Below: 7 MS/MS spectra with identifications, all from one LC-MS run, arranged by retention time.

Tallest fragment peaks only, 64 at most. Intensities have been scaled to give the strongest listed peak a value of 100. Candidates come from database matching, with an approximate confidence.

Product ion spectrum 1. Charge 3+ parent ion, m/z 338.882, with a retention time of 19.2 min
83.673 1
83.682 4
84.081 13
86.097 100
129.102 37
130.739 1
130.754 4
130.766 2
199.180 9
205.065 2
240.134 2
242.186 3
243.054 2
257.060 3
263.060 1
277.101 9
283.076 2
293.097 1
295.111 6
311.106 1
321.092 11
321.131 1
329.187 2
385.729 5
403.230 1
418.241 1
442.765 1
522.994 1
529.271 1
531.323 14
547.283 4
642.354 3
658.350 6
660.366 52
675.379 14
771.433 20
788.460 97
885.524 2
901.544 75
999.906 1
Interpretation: IIKEKRDL 99%
Fragment assignments: {"immonium K-NH3": 84.081, "immonium L/I": 86.097, "a2": 199.180, "internal IK": 242.186, "y6-H2O 2+": 385.729, "y3": 403.230, "y7-NH3 2+": 442.765, "internal EKRD": 529.271, "y4": 531.323, "y5-H2O": 642.354, "y5": 660.366, "y6-NH3": 771.433, "y6": 788.460, "y7": 901.544}

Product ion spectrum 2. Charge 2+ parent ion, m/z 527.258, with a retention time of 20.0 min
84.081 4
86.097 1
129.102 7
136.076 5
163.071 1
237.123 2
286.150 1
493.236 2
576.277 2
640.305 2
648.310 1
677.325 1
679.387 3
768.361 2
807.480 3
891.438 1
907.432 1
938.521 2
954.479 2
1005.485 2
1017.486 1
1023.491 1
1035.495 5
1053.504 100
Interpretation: (ac)-SRQFSSRSG 90%
Fragment assignments: {"y2": 163.071, "b2": 286.150, "y5": 493.236, "y6": 640.305, "b5": 648.310, "y7": 768.361, "b7": 891.438, "y8-NH3": 907.432, "precursor": 1053.504}

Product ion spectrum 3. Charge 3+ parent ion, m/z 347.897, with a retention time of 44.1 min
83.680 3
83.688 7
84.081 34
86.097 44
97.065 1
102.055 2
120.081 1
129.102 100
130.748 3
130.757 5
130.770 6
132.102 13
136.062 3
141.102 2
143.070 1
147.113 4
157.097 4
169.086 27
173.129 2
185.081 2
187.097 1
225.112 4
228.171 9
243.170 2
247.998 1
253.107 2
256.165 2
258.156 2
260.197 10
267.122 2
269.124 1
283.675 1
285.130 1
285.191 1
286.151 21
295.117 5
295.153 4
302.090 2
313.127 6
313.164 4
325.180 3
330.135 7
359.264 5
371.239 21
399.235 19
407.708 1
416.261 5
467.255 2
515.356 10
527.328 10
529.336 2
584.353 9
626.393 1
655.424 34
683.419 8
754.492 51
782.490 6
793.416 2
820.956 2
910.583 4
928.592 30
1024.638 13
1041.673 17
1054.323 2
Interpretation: RELKGVVKL 99%
Fragment assignments: {"immonium K-NH3": 84.081, "immonium L/I": 86.097, "immonium E": 102.055, "y1": 132.102, "y2-NH3": 243.170, "internal GVV": 256.165, "a2": 258.156, "y2": 260.197, "b2-NH3": 269.124, "b5-H2O 2+": 283.675, "internal KGV": 285.191, "b2": 286.151, "y3": 359.264, "a3": 371.239, "b3": 399.235, "y5": 515.356, "b4": 527.328, "b5": 584.353, "a6": 655.424, "b6": 683.419, "a7": 754.492, "b7": 782.490, "b8": 910.583, "precursor": 1041.673}

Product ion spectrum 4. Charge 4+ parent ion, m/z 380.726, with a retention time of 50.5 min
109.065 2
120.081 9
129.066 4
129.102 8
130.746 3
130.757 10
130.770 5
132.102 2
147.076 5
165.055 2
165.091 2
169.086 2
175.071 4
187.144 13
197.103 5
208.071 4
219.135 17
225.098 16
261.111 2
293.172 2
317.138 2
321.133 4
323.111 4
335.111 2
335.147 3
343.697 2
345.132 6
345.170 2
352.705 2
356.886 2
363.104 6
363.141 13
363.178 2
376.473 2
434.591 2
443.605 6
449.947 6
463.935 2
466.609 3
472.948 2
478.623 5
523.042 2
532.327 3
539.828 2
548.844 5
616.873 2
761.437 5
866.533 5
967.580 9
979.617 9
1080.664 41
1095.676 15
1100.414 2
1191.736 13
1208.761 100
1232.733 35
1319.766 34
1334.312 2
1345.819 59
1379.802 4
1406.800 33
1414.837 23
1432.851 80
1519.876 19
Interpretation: SSHKTFRIKRFL 99%
Fragment assignments: {"immonium F": 120.081, "y1": 132.102, "a2": 147.076, "b2": 175.071, "internal SH-CO": 197.103, "internal SH": 225.098, "precursor-NH3 4+": 376.473, "y8-NH3 2+": 532.327, "y7": 979.617, "y8": 1080.664, "y9-NH3": 1191.736, "y9": 1208.761, "y10": 1345.819, "y11-H2O": 1414.837, "y11": 1432.851, "precursor": 1519.876}

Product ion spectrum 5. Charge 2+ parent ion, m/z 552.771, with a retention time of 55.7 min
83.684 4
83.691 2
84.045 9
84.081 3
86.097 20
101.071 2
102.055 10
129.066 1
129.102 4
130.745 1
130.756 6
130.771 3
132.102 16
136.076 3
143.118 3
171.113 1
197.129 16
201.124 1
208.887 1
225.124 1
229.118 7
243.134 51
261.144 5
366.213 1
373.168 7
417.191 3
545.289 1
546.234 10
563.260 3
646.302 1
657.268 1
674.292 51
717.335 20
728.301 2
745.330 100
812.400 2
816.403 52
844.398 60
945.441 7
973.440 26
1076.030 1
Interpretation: REMEQAVEL 99%
Fragment assignments: {"immonium E-H2O": 84.045, "immonium L/I": 86.097, "immonium Q": 101.071, "immonium E": 102.055, "y1": 132.102, "internal AV-CO": 143.118, "internal AV": 171.113, "internal VE-CO": 201.124, "internal VE": 229.118, "y2-H2O": 243.134, "y2": 261.144, "b6 2+": 373.168, "b3": 417.191, "b4": 546.234, "b5-NH3": 657.268, "b5": 674.292, "a6": 717.335, "b6-NH3": 728.301, "b6": 745.330, "a7": 816.403, "b7": 844.398, "a8": 945.441, "b8": 973.440}

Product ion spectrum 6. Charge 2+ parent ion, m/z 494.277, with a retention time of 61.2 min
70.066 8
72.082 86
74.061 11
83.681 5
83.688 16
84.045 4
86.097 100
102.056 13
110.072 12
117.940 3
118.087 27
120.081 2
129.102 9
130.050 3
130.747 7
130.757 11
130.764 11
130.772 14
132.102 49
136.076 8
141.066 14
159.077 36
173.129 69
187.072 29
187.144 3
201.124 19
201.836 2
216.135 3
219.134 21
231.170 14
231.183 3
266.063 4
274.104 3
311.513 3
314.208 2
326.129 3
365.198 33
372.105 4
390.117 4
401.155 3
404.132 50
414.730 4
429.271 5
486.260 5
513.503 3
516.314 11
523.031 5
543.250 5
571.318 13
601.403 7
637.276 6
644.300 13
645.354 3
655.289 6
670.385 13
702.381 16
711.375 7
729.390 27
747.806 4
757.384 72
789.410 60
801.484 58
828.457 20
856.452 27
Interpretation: GEAERTLVL 99%
Fragment assignments: {"immonium V": 72.082, "immonium T": 74.061, "immonium E-H2O": 84.045, "immonium L/I": 86.097, "immonium E": 102.056, "y1": 132.102, "a2": 159.077, "b2": 187.072, "y2": 231.170, "internal TLV": 314.208, "b5": 543.250, "y5": 601.403, "b6": 644.300, "a7": 729.390, "b7": 757.384, "y7": 801.484, "a8": 828.457, "b8": 856.452}

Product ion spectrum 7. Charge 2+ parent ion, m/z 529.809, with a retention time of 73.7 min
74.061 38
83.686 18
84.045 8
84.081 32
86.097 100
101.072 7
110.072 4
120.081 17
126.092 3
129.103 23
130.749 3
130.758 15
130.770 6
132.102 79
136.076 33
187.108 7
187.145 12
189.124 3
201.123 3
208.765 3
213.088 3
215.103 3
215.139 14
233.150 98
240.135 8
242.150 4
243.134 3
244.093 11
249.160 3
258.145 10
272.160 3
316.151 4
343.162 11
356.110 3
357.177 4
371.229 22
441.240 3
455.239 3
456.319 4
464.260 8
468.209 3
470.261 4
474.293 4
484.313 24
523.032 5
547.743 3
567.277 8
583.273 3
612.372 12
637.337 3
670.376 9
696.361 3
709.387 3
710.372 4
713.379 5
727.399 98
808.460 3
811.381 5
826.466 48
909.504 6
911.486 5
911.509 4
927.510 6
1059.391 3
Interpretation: KEIIQDVTL 99%
Fragment assignments: {"immonium T": 74.061, "immonium E-H2O": 84.045, "immonium K-NH3": 84.081, "immonium L/I": 86.097, "immonium Q": 101.072, "y1": 132.102, "internal DV-CO": 187.108, "internal VT": 201.123, "internal DV": 215.103, "y2-H2O": 215.139, "y2": 233.150, "b2-H2O": 240.135, "internal IQ": 242.150, "internal EI": 243.134, "internal QD": 244.093, "b2": 258.145, "internal DVT": 316.151, "internal QDV": 343.162, "internal IQD": 357.177, "b3": 371.229, "a4": 456.319, "b8 2+": 464.260, "internal IIQD": 470.261, "b4": 484.313, "b5": 612.372, "y6-H2O": 670.376, "b6-H2O": 709.387, "b6-NH3": 710.372, "b6": 727.399, "b7-H2O": 808.460, "b7": 826.466, "b8-H2O": 909.504, "b8": 927.510}

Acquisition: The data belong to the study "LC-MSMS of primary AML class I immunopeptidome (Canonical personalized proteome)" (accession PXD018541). Sample species: Homo sapiens. The sample: material: leukemic blasts; clinical group: acute myeloid leukemia; extract: MHC class I peptides. The peptides were measured without protease digestion. Instrument for these spectra: Q Exactive HF.